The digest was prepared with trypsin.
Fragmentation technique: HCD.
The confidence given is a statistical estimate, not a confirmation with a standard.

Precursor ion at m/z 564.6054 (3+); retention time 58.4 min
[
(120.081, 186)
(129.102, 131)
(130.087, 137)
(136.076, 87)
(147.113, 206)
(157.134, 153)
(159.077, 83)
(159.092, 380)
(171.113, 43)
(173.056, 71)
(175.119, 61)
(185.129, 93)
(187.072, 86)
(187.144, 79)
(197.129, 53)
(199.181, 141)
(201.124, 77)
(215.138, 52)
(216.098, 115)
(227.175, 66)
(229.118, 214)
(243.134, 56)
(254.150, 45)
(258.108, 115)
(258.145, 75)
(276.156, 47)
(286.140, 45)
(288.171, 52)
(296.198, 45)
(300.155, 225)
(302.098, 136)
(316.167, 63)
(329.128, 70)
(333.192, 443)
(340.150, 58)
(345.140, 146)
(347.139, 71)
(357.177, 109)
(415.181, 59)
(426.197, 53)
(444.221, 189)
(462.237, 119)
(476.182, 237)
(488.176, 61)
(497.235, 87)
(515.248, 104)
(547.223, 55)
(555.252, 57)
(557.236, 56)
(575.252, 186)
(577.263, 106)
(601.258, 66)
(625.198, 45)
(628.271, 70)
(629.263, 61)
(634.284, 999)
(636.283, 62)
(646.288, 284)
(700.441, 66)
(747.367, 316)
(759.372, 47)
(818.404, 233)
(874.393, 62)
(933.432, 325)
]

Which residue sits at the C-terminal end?
Residue: lysine (K).

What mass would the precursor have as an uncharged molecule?
1690.794 Da [(m/z − 1.00728) × 3].

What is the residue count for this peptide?
15 amino acid residues.

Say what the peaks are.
{"y1 +K": 147.113, "y2 +W": 333.192, "y3 +E": 462.237, "y4 +D": 577.263, "y5 +G": 634.284, "y6 +L": 747.367, "y7 +A": 818.404, "y8 +D": 933.432, "b3 +MSQ": 347.139, "b4 +E": 476.182, "b5 +V": 575.252, "b6 +A": 646.288, "b7 +I": 759.372, "b8 +D": 874.393, "y1-H2O": 129.102, "y1-NH3": 130.087, "y2-NH3": 316.167, "y3-H2O": 444.221, "y9-NH3++": 515.248, "b3-H2O": 329.128, "b5-H2O": 557.236, "b6-H2O": 628.271, "b6-NH3": 629.263, "int(AI-CO)": 157.134, "int(DA-CO)": 159.077, "int(VA)": 171.113, "int(GD)": 173.056, "int(AI)": 185.129, "int(DA)": 187.072, "int(EV-CO)": 201.124, "int(SQ)": 216.098, "int(EV)": 229.118, "int(QE)": 258.108, "int(LGD)": 286.140, "int(EVA)": 300.155, "int(GDE)": 302.098, "int(SQE)": 345.140, "int(QEV)": 357.177, "int(LGDE)": 415.181, "int(GDEW)": 488.176, "imm(W)": 159.092}

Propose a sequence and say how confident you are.
MSQEVAIDALGDEWK
Certainty: very high